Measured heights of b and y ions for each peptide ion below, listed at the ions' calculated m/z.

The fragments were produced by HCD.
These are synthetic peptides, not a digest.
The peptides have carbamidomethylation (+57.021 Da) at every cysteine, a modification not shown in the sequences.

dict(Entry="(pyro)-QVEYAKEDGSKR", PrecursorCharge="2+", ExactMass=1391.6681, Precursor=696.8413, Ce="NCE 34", mzs=[175.12,211.11,303.21,340.15,390.25,410.22,445.74,447.27,503.21,527.27,562.29,574.25,591.79,641.33,691.34,819.43,831.39,890.47,946.42,1053.53,1182.57,1218.56], intensities=[58,32,6,74,5,34,34,87,38,44,53,10,15,1,100,70,8,58,9,15,3,4], label=["y1","b2","y2","b3","y3","y7++","y8++","y4","b4","y9++","y5","b5","y10++","y11++","y6","y7","b7","y8","b8","y9","y10","b11"])

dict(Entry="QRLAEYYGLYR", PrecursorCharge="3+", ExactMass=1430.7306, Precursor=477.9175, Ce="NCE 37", mzs=[175.12,285.17,338.18,398.25,451.27,469.29,508.29,598.33,671.35,761.39,834.41], intensities=[25,9,16,5,11,14,100,81,35,25,8], label=["y1","b2","y2","b3","y3","b4","y4","b5","y5","b6","y6"])

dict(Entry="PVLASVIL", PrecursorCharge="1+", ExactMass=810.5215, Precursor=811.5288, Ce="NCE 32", mzs=[197.13,245.19,310.21,381.25,468.28,567.35,680.43], intensities=[82,8,100,100,74,38,13], label=["b2","y2","b3","b4","b5","b6","b7"])